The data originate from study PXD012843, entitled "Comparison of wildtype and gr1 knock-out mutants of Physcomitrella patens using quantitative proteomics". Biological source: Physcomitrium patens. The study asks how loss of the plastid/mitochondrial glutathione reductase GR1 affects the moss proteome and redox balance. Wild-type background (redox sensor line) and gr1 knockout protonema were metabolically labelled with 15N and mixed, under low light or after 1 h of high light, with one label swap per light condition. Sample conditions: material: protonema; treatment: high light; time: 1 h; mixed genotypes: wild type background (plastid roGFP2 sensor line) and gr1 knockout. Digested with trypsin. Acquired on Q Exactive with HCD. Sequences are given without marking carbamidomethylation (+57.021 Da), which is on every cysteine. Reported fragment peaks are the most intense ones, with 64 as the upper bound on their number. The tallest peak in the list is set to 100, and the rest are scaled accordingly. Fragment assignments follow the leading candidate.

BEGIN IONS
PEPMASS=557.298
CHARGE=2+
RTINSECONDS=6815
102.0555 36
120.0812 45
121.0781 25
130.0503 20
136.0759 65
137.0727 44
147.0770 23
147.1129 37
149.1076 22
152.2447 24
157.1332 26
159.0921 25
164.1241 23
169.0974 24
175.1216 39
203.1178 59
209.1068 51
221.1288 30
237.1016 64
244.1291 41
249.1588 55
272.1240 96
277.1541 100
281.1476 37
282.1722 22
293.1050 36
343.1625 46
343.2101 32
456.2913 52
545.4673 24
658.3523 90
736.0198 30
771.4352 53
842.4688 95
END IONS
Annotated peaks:
175.1216: y1
343.2101: y3
456.2913: y4
658.3523: y6
771.4352: y7
842.4688: y8
272.1240: b3
343.1625: b4
277.1541: y5-H2O²⁺
244.1291: a3
169.0974: int PA
Call: DGVAISDLPAR - very high
Chemical formula: C47H80N14O17
Explained intensity: 45%
Bond coverage: 6 of 10
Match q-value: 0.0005
Observed mass: 1112.581 Da
Stretches of unproven order: D1-V3, S6-D7, P9-A10